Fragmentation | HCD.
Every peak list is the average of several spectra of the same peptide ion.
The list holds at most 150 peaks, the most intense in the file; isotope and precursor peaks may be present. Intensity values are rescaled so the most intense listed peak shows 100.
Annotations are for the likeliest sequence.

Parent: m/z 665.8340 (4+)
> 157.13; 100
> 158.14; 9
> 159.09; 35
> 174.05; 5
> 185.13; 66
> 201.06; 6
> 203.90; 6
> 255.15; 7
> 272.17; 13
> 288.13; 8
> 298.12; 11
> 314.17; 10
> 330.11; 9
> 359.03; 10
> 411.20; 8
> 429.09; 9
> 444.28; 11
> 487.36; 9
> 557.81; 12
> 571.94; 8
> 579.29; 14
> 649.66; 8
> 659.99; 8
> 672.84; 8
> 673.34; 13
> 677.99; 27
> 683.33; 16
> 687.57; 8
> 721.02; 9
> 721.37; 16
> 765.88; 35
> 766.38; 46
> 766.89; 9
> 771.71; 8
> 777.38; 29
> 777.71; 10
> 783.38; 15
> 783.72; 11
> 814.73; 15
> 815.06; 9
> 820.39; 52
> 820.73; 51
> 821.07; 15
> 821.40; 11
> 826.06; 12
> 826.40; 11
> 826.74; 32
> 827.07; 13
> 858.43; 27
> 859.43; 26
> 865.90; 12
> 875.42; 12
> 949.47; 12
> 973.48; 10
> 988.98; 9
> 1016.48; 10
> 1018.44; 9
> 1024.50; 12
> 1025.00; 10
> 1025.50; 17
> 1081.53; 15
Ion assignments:
444.28,y4
721.37,y6 +YN
858.43,y7 +H
557.81,y9²⁺ +KK
672.84,y11²⁺ +DD
765.88,y12²⁺ +W
1016.48,y16²⁺
677.99,y16³⁺
826.06,y19³⁺ +EW[Oxidation]L
185.13,b2 +AL
314.17,b3 +E
157.13,a2
159.09,Imm-W
158.14,a2 M+1
673.34,y11²⁺ M+1
766.38,y12²⁺ M+1
766.89,y12²⁺ M+2
826.40,y19³⁺ M+1
826.74,y19³⁺ M+2
827.07,y19³⁺ M+3
859.43,y7 M+1
Top hit: ALEW[Oxidation]LADIW[Oxidation]WDDKKHYNPSLK 75% or ALEWLADIW[Oxidation]W[Oxidation]DDKKHYNPSLK 10% or ALEW[Oxidation]LADIWW[Oxidation]DDKKHYNPSLK 5%